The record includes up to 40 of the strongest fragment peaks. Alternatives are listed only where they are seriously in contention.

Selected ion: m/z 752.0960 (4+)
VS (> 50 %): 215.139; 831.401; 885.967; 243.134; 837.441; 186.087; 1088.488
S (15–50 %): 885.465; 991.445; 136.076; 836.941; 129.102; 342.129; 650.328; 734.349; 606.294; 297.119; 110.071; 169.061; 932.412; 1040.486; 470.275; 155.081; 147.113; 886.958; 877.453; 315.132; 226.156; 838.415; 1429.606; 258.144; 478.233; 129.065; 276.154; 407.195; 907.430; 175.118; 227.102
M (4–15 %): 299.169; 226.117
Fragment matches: immonium H at 110.071, int. AG at 129.065, y1-H2O at 129.102, y1 at 147.113, int. PG at 155.081, int. GQ at 186.087, a2 at 215.139, int. PGA at 226.117, int. PK at 226.156, int. EP at 227.102, b2 at 243.134, y2-H2O at 258.144, y2 at 276.154, int. EGQ-H2O at 297.119, int. GQL at 299.169, int. EGQ at 315.132, int. PED at 342.129, y3 at 407.195, y4 at 478.233, y6 at 606.294, int. PKEGTH at 650.328, y8 at 734.349, y9 at 831.401, y10 at 991.445, y11 at 1088.488, y14 at 1429.606
Peptide candidates:
#1 LEGQLEAGEPKEGTHPEDPC[+57.0215]PGAGAAMEK, very likely
Mods: carbamidomethylation on C20; Precursor mass error: +0.2 ppm; Matched intensity: 66%; Observed mass: 3004.355 Da; Order not shown by the fragments: L1-E2, G3-H15, P16-D18, G22-A23, G24-A25

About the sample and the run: Sample details: run type: standard. Tandem mass spectra were obtained by HCD. Origin: chemical peptide synthesis.